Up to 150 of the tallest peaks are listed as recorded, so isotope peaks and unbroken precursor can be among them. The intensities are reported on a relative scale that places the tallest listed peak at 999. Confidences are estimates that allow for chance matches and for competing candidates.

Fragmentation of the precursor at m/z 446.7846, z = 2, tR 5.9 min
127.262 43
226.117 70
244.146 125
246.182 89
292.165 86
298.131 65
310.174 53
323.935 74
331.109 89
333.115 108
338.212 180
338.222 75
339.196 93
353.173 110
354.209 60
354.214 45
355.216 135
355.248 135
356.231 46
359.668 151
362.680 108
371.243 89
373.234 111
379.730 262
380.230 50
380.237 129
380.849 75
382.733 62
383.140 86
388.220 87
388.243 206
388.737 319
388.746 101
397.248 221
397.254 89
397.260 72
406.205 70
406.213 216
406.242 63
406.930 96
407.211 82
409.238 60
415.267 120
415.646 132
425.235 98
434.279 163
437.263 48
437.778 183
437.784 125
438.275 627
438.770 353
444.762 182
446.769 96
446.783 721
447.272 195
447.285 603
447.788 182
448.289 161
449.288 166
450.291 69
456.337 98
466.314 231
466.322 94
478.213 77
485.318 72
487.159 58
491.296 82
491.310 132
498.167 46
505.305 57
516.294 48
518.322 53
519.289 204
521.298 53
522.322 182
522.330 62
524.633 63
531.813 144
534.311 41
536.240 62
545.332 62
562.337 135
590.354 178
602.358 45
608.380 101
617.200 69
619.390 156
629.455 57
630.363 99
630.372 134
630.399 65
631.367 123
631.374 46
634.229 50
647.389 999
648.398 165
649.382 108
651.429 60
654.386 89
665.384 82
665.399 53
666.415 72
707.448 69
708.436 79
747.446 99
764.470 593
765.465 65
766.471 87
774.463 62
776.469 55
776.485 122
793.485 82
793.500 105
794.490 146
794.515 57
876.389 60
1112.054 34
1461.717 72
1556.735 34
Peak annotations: 226.117: b3-NH3 | 246.182: y2 | 354.214: b4-NH3 | 356.231: GGKI internal | 371.243: b4 | 379.730: b7-NH3²⁺ | 380.230: b7-NH3²⁺ iso1 | 382.733: y7²⁺ | 388.243: b7²⁺ | 388.746: b7²⁺ iso1 | 437.778: p-H2O²⁺ | 438.275: p-NH3²⁺ | 446.783: p²⁺ | 447.285: p²⁺ iso1 | 447.788: p²⁺ iso2 | 448.289: p²⁺ iso3 | 466.314: b5-H2O | 505.305: y4-NH3 | 522.330: y4 | 630.363: b6-NH3 | 647.389: b6 | 648.398: b6 iso1 | 707.448: y6 | 747.446: y7-NH3 | 764.470: y7
Top candidate: KGGKIYKV, confident
Modifications: none
Molecular formula: C42H73N11O10
Cleavages seen: 5 of 7
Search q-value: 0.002
Order taken from the database: G3-K4, I5-Y6

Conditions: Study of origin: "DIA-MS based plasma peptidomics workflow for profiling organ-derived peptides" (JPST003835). Organism(s): Mus musculus. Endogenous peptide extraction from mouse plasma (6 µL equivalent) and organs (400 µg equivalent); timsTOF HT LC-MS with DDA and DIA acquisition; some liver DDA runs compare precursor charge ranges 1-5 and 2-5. Sample details: material: plasma; extract: endogenous peptide extract. Digestion: none; peptides measured without protease treatment. Recorded on timsTOF HT.